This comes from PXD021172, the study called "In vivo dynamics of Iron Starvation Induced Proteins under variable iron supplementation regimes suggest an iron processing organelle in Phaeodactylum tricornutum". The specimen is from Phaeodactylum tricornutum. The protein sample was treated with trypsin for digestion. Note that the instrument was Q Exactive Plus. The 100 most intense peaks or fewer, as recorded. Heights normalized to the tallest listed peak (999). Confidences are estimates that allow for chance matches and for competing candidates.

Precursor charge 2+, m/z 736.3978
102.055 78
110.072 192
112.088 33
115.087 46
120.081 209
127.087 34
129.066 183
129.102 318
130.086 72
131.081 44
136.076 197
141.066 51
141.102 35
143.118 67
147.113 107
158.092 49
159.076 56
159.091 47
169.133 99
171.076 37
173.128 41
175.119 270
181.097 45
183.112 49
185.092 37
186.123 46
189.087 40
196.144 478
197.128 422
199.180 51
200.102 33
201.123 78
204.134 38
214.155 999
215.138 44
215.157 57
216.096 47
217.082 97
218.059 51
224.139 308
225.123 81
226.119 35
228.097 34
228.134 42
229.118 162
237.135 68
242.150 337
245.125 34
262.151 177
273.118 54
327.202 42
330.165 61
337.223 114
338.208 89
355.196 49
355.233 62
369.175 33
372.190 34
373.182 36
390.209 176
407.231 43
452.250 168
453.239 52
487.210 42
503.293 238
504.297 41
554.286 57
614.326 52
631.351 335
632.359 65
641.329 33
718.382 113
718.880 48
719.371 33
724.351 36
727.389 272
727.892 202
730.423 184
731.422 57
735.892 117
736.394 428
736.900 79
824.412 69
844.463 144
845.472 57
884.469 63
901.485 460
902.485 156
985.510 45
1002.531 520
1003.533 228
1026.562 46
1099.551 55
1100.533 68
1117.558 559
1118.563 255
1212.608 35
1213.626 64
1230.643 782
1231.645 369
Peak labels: 175.119 y1 | 262.151 y2 | 390.209 y3 | 503.293 y4 | 631.351 y5 | 730.423 y6 | 844.463 y7 | 901.485 y8 | 1002.531 y9 | 1117.558 y10 | 1230.643 y11 | 242.150 b2 | 355.233 b3 | 158.092 y1-NH3 | 245.125 y2-NH3 | 373.182 y3-NH3 | 614.326 y5-NH3 | 985.510 y9-NH3 | 1099.551 y10-H2O | 1100.533 y10-NH3 | 1213.626 y11-NH3 | 224.139 b2-H2O | 225.123 b2-NH3 | 337.223 b3-H2O | 338.208 b3-NH3 | 452.250 b4-H2O | 453.239 b4-NH3 | 554.286 b5-NH3 | 824.412 b8-NH3 | 214.155 a2 | 727.389 precursor-H2O++ | 736.394 precursor++ | 131.081 TG-CO internal | 141.066 TG-H2O internal | 159.076 TG internal | 189.087 DT-CO internal | 201.123 LD-CO internal | 216.096 QS internal | 217.082 DT internal | 228.134 VQ internal | 229.118 LD internal | 273.118 TGN internal | 330.165 LDT internal | 372.190 TGNV internal | 112.088 R-NH3 immonium | 215.157 a2 M+1 | 504.297 y4 M+1 | 632.359 y5 M+1 | 727.892 precursor-H2O++ M+1 | 731.422 y6 M+1 | 736.900 precursor++ M+1 | 845.472 y7 M+1 | 902.485 y8 M+1 | 1003.533 y9 M+1 | 1118.563 y10 M+1 | 1231.645 y11 M+1
Possible identities:
- QILDTGNVQLQSR (99%)
Theoretical neutral mass: 1470.7791 Da
Precursor mass error: +1.4 ppm
Share of listed intensity explained: 71%
Backbone bonds with an ion: 11 of 12
Source protein: Plastid lipid-associated protein/fibrillin conserved domain-containing protein (PHATRDRAFT_49943, B7GCE0)
Position in protein: 340-352
Species: Phaeodactylum tricornutum
Observed mass: 1470.781 Da